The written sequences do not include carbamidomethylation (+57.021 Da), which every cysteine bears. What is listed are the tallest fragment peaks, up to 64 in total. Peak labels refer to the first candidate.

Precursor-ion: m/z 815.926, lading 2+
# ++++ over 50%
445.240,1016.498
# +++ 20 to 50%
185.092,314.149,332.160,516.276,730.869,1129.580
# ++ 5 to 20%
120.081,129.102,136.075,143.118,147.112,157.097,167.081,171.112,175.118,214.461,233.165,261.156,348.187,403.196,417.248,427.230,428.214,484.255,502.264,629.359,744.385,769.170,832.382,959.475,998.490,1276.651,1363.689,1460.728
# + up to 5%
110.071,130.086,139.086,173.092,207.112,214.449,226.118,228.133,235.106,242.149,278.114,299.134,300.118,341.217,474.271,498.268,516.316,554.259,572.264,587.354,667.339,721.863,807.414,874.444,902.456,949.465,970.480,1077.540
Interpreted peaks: none
Putative peptide: none found
Neutral mass: 1629.837 Da

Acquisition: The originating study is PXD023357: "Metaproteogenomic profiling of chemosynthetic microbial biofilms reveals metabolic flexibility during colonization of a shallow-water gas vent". Recorded for this sample: organism: microbial mat metagenome (Epsilon- and Gammaproteobacteria); material: filamentous microbial biofilm; setting: shallow-water marine gas vent, about 3 m depth; extract: total protein, Laemmli buffer and urea, in-gel trypsin digest; method: label-free nanoLC-MS/MS, C18, Q Exactive HF, data-dependent acquisition. Protease used: trypsin.